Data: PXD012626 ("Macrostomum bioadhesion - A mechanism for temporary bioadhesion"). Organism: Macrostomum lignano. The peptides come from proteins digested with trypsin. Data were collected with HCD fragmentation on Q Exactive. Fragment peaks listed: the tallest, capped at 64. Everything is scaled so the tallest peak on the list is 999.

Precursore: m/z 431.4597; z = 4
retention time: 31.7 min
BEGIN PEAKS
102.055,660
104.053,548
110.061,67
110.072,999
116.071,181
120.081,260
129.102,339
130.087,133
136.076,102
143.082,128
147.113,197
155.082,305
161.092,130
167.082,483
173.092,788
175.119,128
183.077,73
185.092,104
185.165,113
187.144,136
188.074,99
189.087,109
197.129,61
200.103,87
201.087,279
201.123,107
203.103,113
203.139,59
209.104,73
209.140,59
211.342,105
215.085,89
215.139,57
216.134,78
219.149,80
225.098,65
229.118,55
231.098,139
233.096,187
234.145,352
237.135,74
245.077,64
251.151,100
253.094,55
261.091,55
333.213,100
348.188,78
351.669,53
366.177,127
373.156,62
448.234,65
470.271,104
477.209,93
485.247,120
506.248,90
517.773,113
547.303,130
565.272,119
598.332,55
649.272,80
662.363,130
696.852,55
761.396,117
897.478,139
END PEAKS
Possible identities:
1. AEMEDLHAQLDHVSK 0.99
Modified residues: none | Chemical formula: C72H115N21O26S | Precursor error: +3.1 ppm | Backbone bonds with an ion: 7 of 14 | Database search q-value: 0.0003 | Precursor neutral mass: 1721.810 Da | Stretches of unproven order: A1-E2, M3-L6, A8-D11
Marked peaks:
BEGIN PEAKS
102.055,660 imm. E
104.053,548 imm. M
110.061,67 ?
110.072,999 imm. H
116.071,181 ?
120.081,260 ?
129.102,339 y1-H2O
130.087,133 y1-NH3
136.076,102 ?
143.082,128 ?
147.113,197 y1
155.082,305 ?
161.092,130 ?
167.082,483 ?
173.092,788 a2
175.119,128 ?
183.077,73 b2-H2O
185.092,104 ?
185.165,113 ?
187.144,136 ?
188.074,99 ?
189.087,109 ?
197.129,61 ?
200.103,87 ?
201.087,279 b2
201.123,107 ?
203.103,113 ?
203.139,59 ?
209.104,73 ?
209.140,59 ?
211.342,105 ?
215.085,89 ?
215.139,57 ?
216.134,78 y2-H2O
219.149,80 ?
225.098,65 ?
229.118,55 ?
231.098,139 ?
233.096,187 ?
234.145,352 y2
237.135,74 ?
245.077,64 ?
251.151,100 ?
253.094,55 ?
261.091,55 ?
333.213,100 y3
348.188,78 ?
351.669,53 ?
366.177,127 int. DLH
373.156,62 ?
448.234,65 ?
470.271,104 y4
477.209,93 ?
485.247,120 ?
506.248,90 ?
517.773,113 y9^2
547.303,130 ?
565.272,119 ?
598.332,55 ?
649.272,80 ?
662.363,130 ?
696.852,55 ?
761.396,117 ?
897.478,139 y8
END PEAKS